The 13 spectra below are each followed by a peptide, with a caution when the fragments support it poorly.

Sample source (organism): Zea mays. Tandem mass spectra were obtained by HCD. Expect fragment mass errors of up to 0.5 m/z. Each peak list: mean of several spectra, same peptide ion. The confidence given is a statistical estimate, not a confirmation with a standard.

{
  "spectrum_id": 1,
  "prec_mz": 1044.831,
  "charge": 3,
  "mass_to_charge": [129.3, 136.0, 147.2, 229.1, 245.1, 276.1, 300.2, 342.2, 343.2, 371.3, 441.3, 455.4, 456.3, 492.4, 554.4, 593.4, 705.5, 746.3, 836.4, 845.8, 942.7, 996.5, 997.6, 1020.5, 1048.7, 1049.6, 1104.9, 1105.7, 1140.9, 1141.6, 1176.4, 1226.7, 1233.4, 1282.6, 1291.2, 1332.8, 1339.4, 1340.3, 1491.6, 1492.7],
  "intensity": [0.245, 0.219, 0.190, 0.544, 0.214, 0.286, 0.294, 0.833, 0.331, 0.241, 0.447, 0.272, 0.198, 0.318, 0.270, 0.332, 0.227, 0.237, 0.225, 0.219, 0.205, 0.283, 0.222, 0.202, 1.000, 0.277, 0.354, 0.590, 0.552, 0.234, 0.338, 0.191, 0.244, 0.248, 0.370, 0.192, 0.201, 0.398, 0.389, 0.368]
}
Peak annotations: 147.2 y1+ +K, 276.1 y2+ +E, 492.4 y4+ +SE, 593.4 y5+ +T, 836.4 y8+ +GSV, 996.5 y9+ +C(cam), 1491.6 y13+, 746.3 y13++, 1048.7 y19++, 1104.9 y20++ +I, 1140.9 y21++ +A, 1176.4 y22++ +A, 1233.4 y23++ +N, 229.1 b2+ +LD, 342.2 b3+ +I, 455.4 b4+ +L, 554.4 b5+ +V, 997.6 y9+ M+1, 1492.7 y13+ M+1
Best match: LDILVNNAAIGGVEYVHDQDC(cam)GSVTSEEK
Estimated confidence: secure
Alternative assignments: none

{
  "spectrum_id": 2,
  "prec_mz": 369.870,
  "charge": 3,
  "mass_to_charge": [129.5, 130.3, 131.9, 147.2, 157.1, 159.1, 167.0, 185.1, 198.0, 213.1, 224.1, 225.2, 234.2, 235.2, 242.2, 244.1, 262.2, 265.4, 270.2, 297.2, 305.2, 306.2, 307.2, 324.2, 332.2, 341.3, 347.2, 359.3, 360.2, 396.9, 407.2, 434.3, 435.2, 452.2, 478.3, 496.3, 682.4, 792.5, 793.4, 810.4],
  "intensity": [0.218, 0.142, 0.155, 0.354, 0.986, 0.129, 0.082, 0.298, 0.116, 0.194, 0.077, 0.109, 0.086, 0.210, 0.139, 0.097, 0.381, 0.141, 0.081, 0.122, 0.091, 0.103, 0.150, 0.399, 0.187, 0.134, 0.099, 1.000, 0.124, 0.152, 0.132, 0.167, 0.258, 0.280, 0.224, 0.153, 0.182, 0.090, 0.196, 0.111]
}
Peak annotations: 147.2 y1+ +K, 262.2 y2+ +D, 359.3 y3+ +P, 496.3 y4+ +H, 682.4 y5+ +W, 810.4 y6+ +Q, 185.1 b2+ +LA, 244.1 y2-H2O+, 478.3 y4-H2O+, 793.4 y6-NH3+, 396.9 y6-H2O++, 157.1 a2+, 270.2 a3+, 159.1 immonium W, 360.2 y3+ M+1
Best match: LALQWHPDK
Estimated confidence: secure
Alternative assignments: none

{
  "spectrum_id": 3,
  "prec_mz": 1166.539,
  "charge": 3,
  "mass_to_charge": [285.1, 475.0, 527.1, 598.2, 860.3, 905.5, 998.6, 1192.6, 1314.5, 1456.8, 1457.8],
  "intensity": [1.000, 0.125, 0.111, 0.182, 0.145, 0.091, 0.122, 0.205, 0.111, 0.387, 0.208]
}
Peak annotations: 1456.8 y15+, 285.1 b3+ +NVA, 1457.8 y15+ M+1
Best match: NVAIDDDEYFFPQDDAADPAPPPPAPAAADKEK
Estimated confidence: uncertain
Alternative assignments: none

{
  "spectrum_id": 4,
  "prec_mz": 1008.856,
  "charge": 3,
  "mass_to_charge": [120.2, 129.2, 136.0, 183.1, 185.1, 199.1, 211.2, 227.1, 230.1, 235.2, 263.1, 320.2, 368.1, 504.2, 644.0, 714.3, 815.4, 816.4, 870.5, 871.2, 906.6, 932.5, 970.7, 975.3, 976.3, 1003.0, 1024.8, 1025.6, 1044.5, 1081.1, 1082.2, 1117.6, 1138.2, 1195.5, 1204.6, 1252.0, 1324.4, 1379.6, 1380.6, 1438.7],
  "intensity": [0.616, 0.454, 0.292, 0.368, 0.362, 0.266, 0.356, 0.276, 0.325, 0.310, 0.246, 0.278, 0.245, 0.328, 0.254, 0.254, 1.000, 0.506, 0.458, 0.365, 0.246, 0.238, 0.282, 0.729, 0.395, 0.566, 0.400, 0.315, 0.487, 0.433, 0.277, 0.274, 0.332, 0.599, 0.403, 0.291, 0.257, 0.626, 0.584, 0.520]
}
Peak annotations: 815.4 y7+, 1044.5 y9+ +TK, 714.3 y13++, 975.3 y18++, 1024.8 y19++ +V, 1138.2 y21++ +IL, 1195.5 y22++ +D, 1252.0 y23++ +I, 1324.4 y25++ +GS, 970.7 y27+++ +DF, 504.2 b5-H2O+, 932.5 b18-H2O++ or y26+++, 1003.0 parent-H2O+++, 120.2 immonium F, 816.4 y7+ M+1
Best match: N(deam)DFGSIDILVHSLAN(deam)GPEVTKPLLETSR
Estimated confidence: probable
Alternative assignments: none

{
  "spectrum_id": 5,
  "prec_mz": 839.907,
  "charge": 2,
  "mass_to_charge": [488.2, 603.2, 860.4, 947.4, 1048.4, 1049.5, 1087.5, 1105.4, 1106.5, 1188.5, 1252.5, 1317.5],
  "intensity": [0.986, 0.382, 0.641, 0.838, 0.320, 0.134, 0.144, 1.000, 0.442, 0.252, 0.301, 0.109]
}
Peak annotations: 488.2 y4+, 603.2 y5+ +D, 860.4 y8+ +GSL, 947.4 y9+ +S, 1048.4 y10+ +T, 1105.4 y11+ +G, 1252.5 y12+ +M(ox), 1087.5 y11-H2O+, 1049.5 y10+ M+1, 1106.5 y11+ M+1
Best match: LLAEM(ox)GTSGSLDGQQR
Estimated confidence: probable
Alternative assignments: none

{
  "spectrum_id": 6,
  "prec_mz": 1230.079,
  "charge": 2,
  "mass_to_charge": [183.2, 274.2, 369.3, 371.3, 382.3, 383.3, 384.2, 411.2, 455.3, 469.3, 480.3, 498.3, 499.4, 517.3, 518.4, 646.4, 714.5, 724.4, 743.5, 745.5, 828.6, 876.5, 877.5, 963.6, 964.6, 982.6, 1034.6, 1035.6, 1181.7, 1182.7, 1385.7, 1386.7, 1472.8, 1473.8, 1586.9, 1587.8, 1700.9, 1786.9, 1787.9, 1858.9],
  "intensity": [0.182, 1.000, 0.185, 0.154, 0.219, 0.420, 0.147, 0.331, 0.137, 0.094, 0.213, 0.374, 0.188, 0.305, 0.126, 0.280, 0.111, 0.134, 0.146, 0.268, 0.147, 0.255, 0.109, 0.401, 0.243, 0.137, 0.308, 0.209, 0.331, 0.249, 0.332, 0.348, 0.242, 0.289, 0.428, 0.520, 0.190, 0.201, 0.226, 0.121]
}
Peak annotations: 274.2 y2+ +VR, 517.3 y5+ +AGD, 646.4 y6+ +E, 745.5 y7+ +V, 876.5 y8+ +M, 963.6 y9+ +S, 1034.6 y10+ +A, 1181.7 y11+ +F, 1385.7 y13+ +GF, 1472.8 y14+ +S, 1586.9 y15+ +N, 1786.9 y17+ +SI, 371.3 y3-H2O+, 411.2 b4-NH3+, 498.3 b5-NH3+, 743.5 b8-NH3+, 518.4 y5+ M+1, 877.5 y8+ M+1, 964.6 y9+ M+1, 1035.6 y10+ M+1, 1182.7 y11+ M+1, 1386.7 y13+ M+1, 1587.8 y15+ M+1, 1787.9 y17+ M+1
Best match: QEGISSASINSGFFASMVEAGDVR
Estimated confidence: secure
Alternative assignments: none

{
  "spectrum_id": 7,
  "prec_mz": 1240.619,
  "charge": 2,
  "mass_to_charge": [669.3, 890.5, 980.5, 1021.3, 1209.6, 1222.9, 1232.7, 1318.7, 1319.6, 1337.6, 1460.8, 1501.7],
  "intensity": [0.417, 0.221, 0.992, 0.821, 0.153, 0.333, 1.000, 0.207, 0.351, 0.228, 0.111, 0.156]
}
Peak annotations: 669.3 y6+, 980.5 y9+ +PDV, 1021.3 y18++, 1209.6 b11+, 1337.6 b12+ +Q, 890.5 y16-H2O++, 1319.6 b12-H2O+
Best match: NVIIWGNHSSTQYPDVNHATVK
Estimated confidence: uncertain
Alternative assignments: none

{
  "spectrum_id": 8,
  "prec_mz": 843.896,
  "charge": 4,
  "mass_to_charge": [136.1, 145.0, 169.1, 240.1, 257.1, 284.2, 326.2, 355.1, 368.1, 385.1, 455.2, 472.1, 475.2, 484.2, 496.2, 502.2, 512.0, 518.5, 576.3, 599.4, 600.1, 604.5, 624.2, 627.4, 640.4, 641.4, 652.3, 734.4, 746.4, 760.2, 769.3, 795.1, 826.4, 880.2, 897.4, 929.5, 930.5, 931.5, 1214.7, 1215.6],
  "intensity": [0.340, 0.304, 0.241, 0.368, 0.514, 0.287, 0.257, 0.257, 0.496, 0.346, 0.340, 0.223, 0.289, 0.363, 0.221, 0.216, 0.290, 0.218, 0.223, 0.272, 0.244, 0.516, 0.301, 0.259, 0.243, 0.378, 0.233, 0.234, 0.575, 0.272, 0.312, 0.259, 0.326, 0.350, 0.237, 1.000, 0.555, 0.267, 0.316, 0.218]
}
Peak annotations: 475.2 y4+, 604.5 y5+ +E, 929.5 y8+ +PVE, 1214.7 y11+ +GEV, 746.4 y13++ +NY, 257.1 b2+ +QQ, 385.1 b3+ +Q, 641.4 b5+ +QQ, 769.3 b6+ +Q, 897.4 b7+ +Q, 240.1 b2-NH3+, 368.1 b3-NH3+, 496.2 b4-NH3+, 136.1 immonium Y, 930.5 y8+ M+1, 1215.6 y11+ M+1
Best match: QQQQQQQPADAEDPFAANYGEVPVEEIQSK
Estimated confidence: probable
Alternative assignments: none

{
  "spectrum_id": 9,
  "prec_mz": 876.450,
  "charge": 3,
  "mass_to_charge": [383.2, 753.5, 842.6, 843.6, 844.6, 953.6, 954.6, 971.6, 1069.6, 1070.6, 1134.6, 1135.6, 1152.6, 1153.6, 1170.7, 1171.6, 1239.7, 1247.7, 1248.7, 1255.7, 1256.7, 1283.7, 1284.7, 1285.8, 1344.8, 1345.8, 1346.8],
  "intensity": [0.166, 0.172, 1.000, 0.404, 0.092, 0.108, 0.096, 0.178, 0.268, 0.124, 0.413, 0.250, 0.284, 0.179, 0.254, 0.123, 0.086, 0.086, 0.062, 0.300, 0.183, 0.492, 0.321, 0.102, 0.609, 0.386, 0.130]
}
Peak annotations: 842.6 y8+, 971.6 y9+ +E, 1134.6 y10+ +Y, 1247.7 y11+ +I, 1344.8 y12+ +P, 753.5 b6+, 1069.6 b9+ +NSD, 1170.7 b10+ +T, 1283.7 b11+ +L, 953.6 y9-H2O+, 1152.6 b10-H2O+, 1255.7 a11+, 843.6 y8+ M+1, 1070.6 b9+ M+1, 1135.6 y10+ M+1, 1171.6 b10+ M+1, 1248.7 y11+ M+1, 1284.7 b11+ M+1, 1345.8 y12+ M+1
Best match: PRIEAWNSDTLPIYEPGLDDVVK
Estimated confidence: probable
Alternative assignments: none

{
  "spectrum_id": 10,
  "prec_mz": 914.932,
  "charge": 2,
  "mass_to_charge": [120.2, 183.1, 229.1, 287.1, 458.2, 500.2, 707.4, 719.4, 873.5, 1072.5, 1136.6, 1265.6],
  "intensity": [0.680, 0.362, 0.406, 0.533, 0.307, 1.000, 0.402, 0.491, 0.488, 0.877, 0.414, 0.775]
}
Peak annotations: 707.4 y7+, 1072.5 y10+ +AFM(ox), 287.1 b3+ +NAT, 500.2 b5+ +NV, 120.2 immonium F
Best match: NATNVEQAFM(ox)AM(ox)AASIK
Estimated confidence: probable
Alternative assignments: none

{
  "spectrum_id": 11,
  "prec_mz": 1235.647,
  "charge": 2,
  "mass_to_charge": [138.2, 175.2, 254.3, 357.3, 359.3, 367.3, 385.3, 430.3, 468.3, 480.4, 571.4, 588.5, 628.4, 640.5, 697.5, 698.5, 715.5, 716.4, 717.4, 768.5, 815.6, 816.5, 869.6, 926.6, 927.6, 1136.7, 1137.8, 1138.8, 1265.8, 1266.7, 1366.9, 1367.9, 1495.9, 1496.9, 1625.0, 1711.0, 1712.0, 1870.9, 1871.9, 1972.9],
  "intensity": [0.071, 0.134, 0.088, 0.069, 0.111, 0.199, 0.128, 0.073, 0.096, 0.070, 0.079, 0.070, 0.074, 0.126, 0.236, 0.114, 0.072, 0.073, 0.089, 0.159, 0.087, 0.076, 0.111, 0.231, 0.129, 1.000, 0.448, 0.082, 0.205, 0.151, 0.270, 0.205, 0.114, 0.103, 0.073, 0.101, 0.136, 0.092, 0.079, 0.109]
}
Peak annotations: 175.2 y1+ +R, 359.3 y3+ +LA, 430.3 y4+ +A, 640.5 y6+ +PL, 697.5 y7+ +G, 768.5 y8+ +A, 869.6 y9+ +T, 926.6 y10+ +G, 1136.7 y12+ +PL, 1265.8 y13+ +E, 1366.9 y14+ +T, 1495.9 y15+ +E, 1625.0 y16+ +Q(deam), 1712.0 y17+ +S, 1972.9 y19+ +TC(cam), 385.3 b4+, 367.3 b4-H2O+, 480.4 b5-H2O+, 357.3 a4+, 571.4 a6+, 698.5 y7+ M+1, 927.6 y10+ M+1, 1137.8 y12+ M+1, 1266.7 y13+ M+1, 1367.9 y14+ M+1, 1496.9 y15+ M+1
Best match: LGITITC(cam)SQ(deam)ETEPLGTAGPLALAR
Estimated confidence: secure
Alternative assignments: none

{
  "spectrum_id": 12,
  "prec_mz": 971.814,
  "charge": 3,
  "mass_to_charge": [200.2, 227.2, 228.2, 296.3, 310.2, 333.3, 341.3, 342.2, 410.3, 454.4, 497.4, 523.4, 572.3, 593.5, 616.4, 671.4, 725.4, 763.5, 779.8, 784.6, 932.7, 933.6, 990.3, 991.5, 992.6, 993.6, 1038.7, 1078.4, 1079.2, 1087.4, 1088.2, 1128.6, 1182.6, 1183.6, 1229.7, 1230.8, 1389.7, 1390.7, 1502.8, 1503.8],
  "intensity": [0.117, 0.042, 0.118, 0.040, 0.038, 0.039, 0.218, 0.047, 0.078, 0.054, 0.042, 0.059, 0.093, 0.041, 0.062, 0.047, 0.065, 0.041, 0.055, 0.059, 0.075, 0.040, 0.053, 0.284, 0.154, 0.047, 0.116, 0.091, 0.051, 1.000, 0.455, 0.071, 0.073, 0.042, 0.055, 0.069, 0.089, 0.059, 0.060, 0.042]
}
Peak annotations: 333.3 y3+ +SAR, 616.4 y6+ +GPE, 763.5 y7+ +F, 991.5 y9+ +PM, 1128.6 y10+ +H, 1229.7 y11+ +T, 1389.7 y12+ +C(cam), 1502.8 y13+ +I, 932.7 y16++ +FDV, 990.3 y17++ +D, 1038.7 y18++ +P, 1087.4 y19++ +P, 1230.8 y22++ +SSL, 228.2 b2+ +NL, 341.3 b3+ +L, 454.4 b4+ +L, 523.4 b5-H2O+, 200.2 a2+, 1078.4 y19-H2O++ or y19-NH3++, 992.6 y9+ M+1, 1390.7 y12+ M+1, 1503.8 y13+ M+1
Best match: NLLLSSLPPDFDVIC(cam)THPMFGPESAR
Estimated confidence: secure
Alternative assignments: none

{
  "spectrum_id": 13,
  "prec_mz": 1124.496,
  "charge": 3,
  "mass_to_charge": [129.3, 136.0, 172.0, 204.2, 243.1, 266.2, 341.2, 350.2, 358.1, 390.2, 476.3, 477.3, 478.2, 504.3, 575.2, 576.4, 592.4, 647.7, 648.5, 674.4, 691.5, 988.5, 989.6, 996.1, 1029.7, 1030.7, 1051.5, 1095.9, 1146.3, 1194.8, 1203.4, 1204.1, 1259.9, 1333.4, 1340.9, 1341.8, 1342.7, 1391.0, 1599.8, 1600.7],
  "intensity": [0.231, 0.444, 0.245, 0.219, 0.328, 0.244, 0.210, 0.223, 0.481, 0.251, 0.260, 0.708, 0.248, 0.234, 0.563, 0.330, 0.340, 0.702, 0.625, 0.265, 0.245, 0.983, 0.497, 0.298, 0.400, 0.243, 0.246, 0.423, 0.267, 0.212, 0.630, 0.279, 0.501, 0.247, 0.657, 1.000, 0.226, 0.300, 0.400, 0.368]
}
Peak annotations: 204.2 y2+ +GK, 390.2 y3+ +W, 477.3 y4+ +S, 576.4 y5+ +V, 988.5 y9+, 1599.8 y16+, 996.1 y19++ +EFD, 1095.9 y21++ +AQ, 1146.3 y22++ +T, 1203.4 y23++ +N, 1259.9 y24++ +I, 1391.0 y26++ +VY, 172.0 b2+ +NG, 243.1 b3+ +A, 358.1 b4+ +D, 592.4 b6+ +YA, 341.2 b4-NH3+, 504.3 b5-NH3+, 575.2 b6-NH3+, 691.5 b7+ or b13++, 1340.9 y25++ or y13+, 136.0 immonium Y, 478.2 y4+ M+1, 989.6 y9+ M+1
Best match: NGADYAVYINTAQEFDGSDSGAHPDEAVSWGK
Estimated confidence: secure
Alternative assignments: none